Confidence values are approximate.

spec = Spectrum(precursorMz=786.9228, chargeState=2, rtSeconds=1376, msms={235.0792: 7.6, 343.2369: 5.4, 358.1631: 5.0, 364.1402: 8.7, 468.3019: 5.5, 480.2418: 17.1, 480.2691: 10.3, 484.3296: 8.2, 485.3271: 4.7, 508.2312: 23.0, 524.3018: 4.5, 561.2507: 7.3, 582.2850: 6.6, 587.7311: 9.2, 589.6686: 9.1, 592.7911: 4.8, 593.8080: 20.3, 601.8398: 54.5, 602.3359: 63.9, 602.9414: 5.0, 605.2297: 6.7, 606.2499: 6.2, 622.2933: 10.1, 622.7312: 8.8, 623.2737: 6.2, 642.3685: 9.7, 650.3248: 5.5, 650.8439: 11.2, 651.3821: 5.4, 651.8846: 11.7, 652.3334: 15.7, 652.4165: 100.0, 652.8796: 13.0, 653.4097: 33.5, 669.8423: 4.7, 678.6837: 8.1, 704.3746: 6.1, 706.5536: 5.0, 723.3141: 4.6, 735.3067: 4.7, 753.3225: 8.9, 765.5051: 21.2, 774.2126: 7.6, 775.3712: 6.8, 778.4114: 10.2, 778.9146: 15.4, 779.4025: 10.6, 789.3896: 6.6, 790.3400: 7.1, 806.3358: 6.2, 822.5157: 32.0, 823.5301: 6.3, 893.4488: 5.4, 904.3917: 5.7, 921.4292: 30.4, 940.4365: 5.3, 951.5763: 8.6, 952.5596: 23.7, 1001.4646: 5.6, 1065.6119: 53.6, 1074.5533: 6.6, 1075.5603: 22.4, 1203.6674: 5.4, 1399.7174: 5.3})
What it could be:
- C(pyrocam)KVHNEGLPAPIVR, probability 0.70
Ions assigned:
- 480.2418: a4
- 484.3296: y4
- 508.2312: b4
- 524.3018: y10-18^2
- 601.8398: y11^2
- 602.3359: y11^2 M+1
- 642.3685: y12-18^2
- 650.3248: b12^2
- 651.3821: y12^2
- 652.4165: y6
- 765.5051: y7
- 778.4114: precursor-17^2
- 778.9146: precursor-17^2 M+1
- 790.3400: b7-18
- 822.5157: y8
- 904.3917: b8-17
- 921.4292: b8
- 951.5763: y9
- 1001.4646: b9-17
- 1065.6119: y10

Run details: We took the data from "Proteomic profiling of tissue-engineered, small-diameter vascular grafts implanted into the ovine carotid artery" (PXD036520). Organism of origin: Ovis aries. Protease used: trypsin. Spectra from timsTOF Pro.